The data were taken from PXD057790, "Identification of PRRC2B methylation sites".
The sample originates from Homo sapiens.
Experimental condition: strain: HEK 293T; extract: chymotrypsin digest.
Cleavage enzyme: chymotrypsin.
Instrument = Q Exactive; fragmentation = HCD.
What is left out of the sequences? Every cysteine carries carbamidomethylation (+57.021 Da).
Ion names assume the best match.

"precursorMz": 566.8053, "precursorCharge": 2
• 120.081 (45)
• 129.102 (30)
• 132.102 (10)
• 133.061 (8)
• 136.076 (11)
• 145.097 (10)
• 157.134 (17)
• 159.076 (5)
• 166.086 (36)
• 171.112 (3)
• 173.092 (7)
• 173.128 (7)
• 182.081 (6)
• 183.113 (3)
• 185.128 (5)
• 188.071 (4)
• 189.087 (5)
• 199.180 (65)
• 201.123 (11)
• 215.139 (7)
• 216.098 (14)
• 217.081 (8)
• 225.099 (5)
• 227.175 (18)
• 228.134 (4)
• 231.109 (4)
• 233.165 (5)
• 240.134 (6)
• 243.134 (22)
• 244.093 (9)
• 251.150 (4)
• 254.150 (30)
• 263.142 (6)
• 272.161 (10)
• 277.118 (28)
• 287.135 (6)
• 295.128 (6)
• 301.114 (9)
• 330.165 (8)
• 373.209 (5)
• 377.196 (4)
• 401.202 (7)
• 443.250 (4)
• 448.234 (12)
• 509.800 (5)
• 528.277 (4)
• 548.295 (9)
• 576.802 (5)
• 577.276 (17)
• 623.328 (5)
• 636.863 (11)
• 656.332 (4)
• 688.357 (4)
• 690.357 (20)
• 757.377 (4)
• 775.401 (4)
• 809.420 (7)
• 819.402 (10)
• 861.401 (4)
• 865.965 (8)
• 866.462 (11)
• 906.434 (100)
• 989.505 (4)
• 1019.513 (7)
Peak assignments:
377.196 y3 +ARM
448.234 y4 +A
577.276 y5 +E
690.357 y6 +L
819.402 y7 +E
906.434 y8 +S
1019.513 y9 +I
227.175 b2 +LI
443.250 b4 +SE
401.202 y7-18(2+)
199.180 a2
330.165 ISE internal
Best candidate: LISELEAARM
How sure: 99%
Close rivals: none found
PTMs: none
Molecular formula: C48H85N13O16S
Share of listed intensity explained: 35%
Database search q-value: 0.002
Source protein: Protein FAM98A (FAM98A, Q8NCA5)
Protein positions: 115-124
Species: Homo sapiens
Termini: one end was not made by the enzyme
Residues the ladder does not order: A8-M10